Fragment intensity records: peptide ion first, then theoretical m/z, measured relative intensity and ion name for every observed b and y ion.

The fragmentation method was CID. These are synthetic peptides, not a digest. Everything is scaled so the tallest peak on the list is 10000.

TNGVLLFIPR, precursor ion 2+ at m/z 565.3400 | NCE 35
175.119: 253 [y1];
216.098: 930 [b2];
272.172: 3923 [y2];
273.119: 1434 [b3];
323.208: 36 [y5++];
372.188: 2433 [b4];
379.750: 210 [y6++];
385.256: 4475 [y3];
429.284: 90 [y7++];
485.272: 1407 [b5];
514.816: 115 [y9++];
532.324: 6992 [y4];
598.356: 1860 [b6];
645.408: 5762 [y5];
745.424: 1541 [b7];
758.492: 10000 [y6];
857.561: 677 [y7];
858.508: 2460 [b8];
914.582: 2428 [y8];
955.561: 86 [b9];
1028.625: 10 [y9]

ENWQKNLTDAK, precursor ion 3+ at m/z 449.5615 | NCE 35
147.113: 420 [y1];
167.092: 40 [y3++];
217.616: 378 [y4++];
218.150: 2888 [y2];
244.093: 256 [b2];
274.158: 275 [y5++];
331.179: 525 [y6++];
333.177: 1329 [y3];
343.666: 191 [b5++];
395.227: 2573 [y7++];
400.688: 363 [b6++];
430.172: 1151 [b3];
434.225: 10000 [y4];
457.230: 374 [b7++];
459.256: 607 [y8++];
547.309: 2820 [y5];
552.296: 1355 [y9++];
558.231: 323 [b4];
565.267: 2539 [b9++];
600.786: 187 [b10++];
609.317: 311 [y10++];
661.352: 740 [y6];
686.326: 111 [b5];
789.446: 16 [y7];
800.369: 208 [b6];
913.453: 30 [b7]

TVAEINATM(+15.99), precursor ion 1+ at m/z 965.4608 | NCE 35
267.101: 21 [y2];
272.160: 57 [b3];
338.138: 644 [y3];
401.203: 1230 [b4];
452.181: 6475 [y4];
514.287: 1716 [b5];
565.265: 4448 [y5];
628.330: 3186 [b6];
694.308: 2759 [y6];
699.367: 9683 [b7];
765.345: 10000 [y7];
800.415: 7798 [b8];
864.413: 59 [y8]

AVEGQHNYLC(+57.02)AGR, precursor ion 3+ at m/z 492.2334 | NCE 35
152.092: 2 [y3++];
171.113: 544 [b2];
175.119: 8 [y1];
232.108: 128 [y4++];
232.140: 128 [y2];
288.650: 64 [y5++];
300.155: 115 [b3];
303.178: 251 [y3];
311.651: 9 [b6++];
357.177: 44 [b4];
368.672: 25 [b7++];
370.181: 21 [y6++];
450.204: 394 [b8++];
463.208: 1385 [y4];
485.235: 92 [b5];
495.732: 15 [y8++];
506.746: 408 [b9++];
559.762: 103 [y9++];
576.292: 298 [y5];
586.761: 165 [b10++];
588.272: 1830 [y10++];
622.280: 56 [b11++];
622.294: 56 [b6];
650.791: 3 [b12++];
652.794: 10000 [y11++];
702.328: 91 [y12++];
736.337: 15 [b7];
739.356: 35 [y6];
853.398: 33 [y7];
899.401: 122 [b8];
990.457: 6 [y8];
1012.485: 39 [b9]

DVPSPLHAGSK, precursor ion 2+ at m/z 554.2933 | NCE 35
215.103: 153 [b2];
234.145: 7 [y2];
250.135: 2 [y5++];
291.166: 28 [y3];
312.155: 33 [b3];
355.203: 240 [y7++];
362.203: 54 [y4];
398.719: 84 [y8++];
399.187: 84 [b4];
409.214: 4 [b8++];
447.246: 10000 [y9++];
481.241: 3 [b10++];
496.240: 5 [b5];
496.780: 1249 [y10++];
499.262: 57 [y5];
609.324: 13 [b6];
612.346: 11 [y6];
709.399: 764 [y7];
746.383: 41 [b7];
796.431: 193 [y8];
817.420: 22 [b8];
874.442: 9 [b9];
893.484: 1131 [y9];
961.474: 14 [b10]

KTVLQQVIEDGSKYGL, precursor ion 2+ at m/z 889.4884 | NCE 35
329.218: 172 [b3];
352.187: 496 [y3];
442.302: 966 [b4];
480.282: 1213 [y4];
491.248: 133 [y9++];
520.311: 87 [b9++];
567.314: 534 [y5];
570.361: 1100 [b5];
604.812: 35 [y11++];
606.335: 536 [b11++];
624.335: 4849 [y6];
649.851: 212 [b12++];
698.420: 1060 [b6];
713.899: 1057 [b13++];
725.383: 168 [y13++];
739.362: 3098 [y7];
774.917: 360 [y14++];
795.430: 10000 [b14++];
797.488: 4194 [b7];
823.941: 5215 [b15++];
825.441: 891 [y15++];
868.405: 3721 [y8]

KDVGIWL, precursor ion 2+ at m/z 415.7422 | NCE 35
132.102: 1088 [y1];
244.129: 124 [b2];
257.155: 5 [b5++];
318.181: 8193 [y2];
343.198: 604 [b3];
350.195: 1425 [b6++];
400.219: 100 [b4];
431.265: 90 [y3];
488.287: 411 [y4];
513.303: 10000 [b5];
587.355: 161 [y5];
699.382: 5962 [b6];
702.382: 35 [y6]

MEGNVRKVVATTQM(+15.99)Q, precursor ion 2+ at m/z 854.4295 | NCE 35
261.090: 148 [b2];
294.112: 1660 [y2];
318.112: 61 [b3];
408.213: 56 [b7++];
422.170: 815 [y3];
432.155: 251 [b4];
457.747: 74 [b8++];
507.282: 122 [b9++];
511.271: 41 [y9++];
523.218: 1337 [y4];
531.223: 668 [b5];
589.322: 265 [y10++];
593.324: 181 [b11++];
624.266: 1832 [y5];
638.856: 31 [y11++];
643.848: 226 [b12++];
687.324: 1051 [b6];
695.303: 2832 [y6];
707.877: 1477 [b13++];
724.388: 2930 [y13++];
781.395: 2351 [b14++];
788.909: 400 [y14++];
794.371: 2379 [y7];
815.419: 2034 [b7];
893.440: 423 [y8];
914.488: 5010 [b8];
1013.556: 10000 [b9];
1021.535: 446 [y9];
1084.593: 6030 [b10];
1177.636: 639 [y10];
1185.641: 2482 [b11];
1276.704: 186 [y11];
1286.688: 1224 [b12];
1390.747: 36 [y12];
1414.747: 2373 [b13];
1447.769: 131 [y13];
1561.782: 130 [b14];
1576.811: 16 [y14]

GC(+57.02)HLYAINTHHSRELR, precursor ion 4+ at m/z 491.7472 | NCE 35
175.119: 306 [y1];
178.063: 51 [b3++];
209.126: 37 [y3++];
218.059: 614 [b2];
287.177: 38 [y4++];
288.203: 1624 [y2];
312.170: 542 [y7+++];
316.136: 247 [b5++];
330.693: 467 [y5++];
345.853: 916 [y8+++];
351.655: 721 [b6++];
355.118: 903 [b3];
383.867: 2167 [y9+++];
399.222: 2323 [y6++];
408.197: 1111 [b7++];
417.246: 186 [y3];
421.562: 2164 [y10+++];
435.537: 165 [b11+++];
445.241: 1526 [y11+++];
464.547: 4053 [b12+++];
465.219: 1694 [b8++];
467.752: 6074 [y7++];
468.202: 6074 [b4];
499.595: 562 [y12+++];
515.742: 256 [b9++];
516.581: 238 [b13+++];
518.276: 4663 [y8++];
537.290: 3411 [y13+++];
559.595: 867 [b14+++];
573.347: 512 [y4];
575.297: 10000 [y9++];
582.976: 9360 [y14+++];
597.290: 143 [b15+++];
631.266: 970 [b5];
631.839: 3296 [y10++];
636.320: 380 [y15+++];
652.801: 311 [b11++];
660.379: 239 [y5];
667.358: 3047 [y11++];
696.317: 64 [b12++];
702.303: 4619 [b6];
748.889: 1541 [y12++];
774.368: 40 [b13++];
797.438: 140 [y6];
805.432: 297 [y13++];
815.387: 1106 [b7];
873.961: 14 [y14++];
895.431: 72 [b15++];
929.430: 221 [b8];
1030.477: 45 [b9];
1035.544: 31 [y8];
1167.536: 34 [b10]